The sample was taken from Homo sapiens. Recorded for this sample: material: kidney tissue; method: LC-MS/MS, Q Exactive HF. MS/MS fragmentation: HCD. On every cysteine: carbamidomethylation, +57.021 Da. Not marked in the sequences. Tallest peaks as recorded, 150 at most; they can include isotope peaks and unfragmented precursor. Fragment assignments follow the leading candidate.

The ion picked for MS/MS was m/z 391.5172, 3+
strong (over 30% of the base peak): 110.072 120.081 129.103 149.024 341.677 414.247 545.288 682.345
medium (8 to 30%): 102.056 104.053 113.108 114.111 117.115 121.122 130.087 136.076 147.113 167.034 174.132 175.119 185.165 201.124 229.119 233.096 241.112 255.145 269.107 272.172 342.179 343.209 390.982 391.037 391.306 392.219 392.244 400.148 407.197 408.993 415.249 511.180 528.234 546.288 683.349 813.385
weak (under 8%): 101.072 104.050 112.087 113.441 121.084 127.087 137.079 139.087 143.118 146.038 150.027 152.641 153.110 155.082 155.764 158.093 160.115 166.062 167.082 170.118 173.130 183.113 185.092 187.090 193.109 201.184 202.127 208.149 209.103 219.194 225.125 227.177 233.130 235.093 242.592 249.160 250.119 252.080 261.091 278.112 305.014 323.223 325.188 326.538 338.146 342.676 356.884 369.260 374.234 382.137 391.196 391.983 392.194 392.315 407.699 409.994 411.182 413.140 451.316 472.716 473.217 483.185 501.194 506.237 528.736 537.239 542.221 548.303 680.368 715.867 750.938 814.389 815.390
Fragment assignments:
  545.288 y5
  110.072 H immonium
  341.677 y6++
  414.247 y4
  682.345 y6
  201.124 a2
  175.119 y1
  342.179 y6++ iso1
  269.107 int MH
  272.172 y2
  104.053 M immonium
  255.145 y2-NH3
  546.288 y5 iso1
  233.096 int EM-CO
  343.209 y3
  528.234 y9-H2O++
  407.197 y7++
  241.112 int MH-CO
  813.385 y7
  229.119 b2
  102.056 E immonium
  400.148 int MMH
  683.349 y6 iso1
  415.249 y4 iso1
  261.091 int EM
  537.239 y9++
  407.699 y7++ iso1
  158.093 y1-NH3
  411.182 int HMAA
  814.389 y7 iso1
  528.736 y9-H2O++ iso1
  202.127 a2 iso1
  472.716 y8++
  815.390 y7 iso2
  112.087 R-NH3 immonium
Ranking:
1. VEMMHMAAPR	0.99
Modifications: none; Elemental formula: C48H81N15O13S3; Error: -0.2 ppm; Matched intensity: 46%; Cleavages seen: 9 of 9